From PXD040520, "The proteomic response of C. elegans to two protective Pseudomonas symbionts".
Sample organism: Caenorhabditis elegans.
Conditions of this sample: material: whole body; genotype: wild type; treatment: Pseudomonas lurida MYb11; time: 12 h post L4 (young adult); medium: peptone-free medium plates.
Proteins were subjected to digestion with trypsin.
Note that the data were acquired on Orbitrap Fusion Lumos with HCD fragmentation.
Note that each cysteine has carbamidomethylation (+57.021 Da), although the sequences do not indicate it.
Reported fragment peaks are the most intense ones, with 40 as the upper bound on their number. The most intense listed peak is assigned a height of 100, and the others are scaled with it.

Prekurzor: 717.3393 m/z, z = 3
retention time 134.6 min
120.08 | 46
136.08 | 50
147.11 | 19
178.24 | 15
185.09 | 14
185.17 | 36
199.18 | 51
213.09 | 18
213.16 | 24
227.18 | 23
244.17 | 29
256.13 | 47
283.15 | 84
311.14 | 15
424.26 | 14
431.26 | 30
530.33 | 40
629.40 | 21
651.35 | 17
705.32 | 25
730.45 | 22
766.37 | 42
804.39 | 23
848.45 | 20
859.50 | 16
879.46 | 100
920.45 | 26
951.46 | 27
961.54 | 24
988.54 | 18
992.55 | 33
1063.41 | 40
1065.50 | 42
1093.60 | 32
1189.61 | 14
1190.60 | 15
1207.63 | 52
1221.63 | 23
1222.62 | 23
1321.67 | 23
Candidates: {"FYENQFPDVEETVVANVK + a sodium ion in place of a proton (+21.982 Da) (site open)": "strong, 90%"}
Protein: Eukaryotic translation initiation factor 2 subunit 1 (eif-2alpha, Q9BKU3)
Residues: 5-22
Species: Caenorhabditis elegans
Measured neutral mass: 2148.996 Da
Fragment assignments: a2+ 283.15, imm Y 136.08, imm F 120.08, y5+ 530.33, b8+ 1063.41, y4+ 431.26, y16++ 920.45, y12+ 1321.67, y7+ 730.45, y6+ 629.40, y1+ 147.11, y9+ 988.54, y8+ 859.50, b2+ 311.14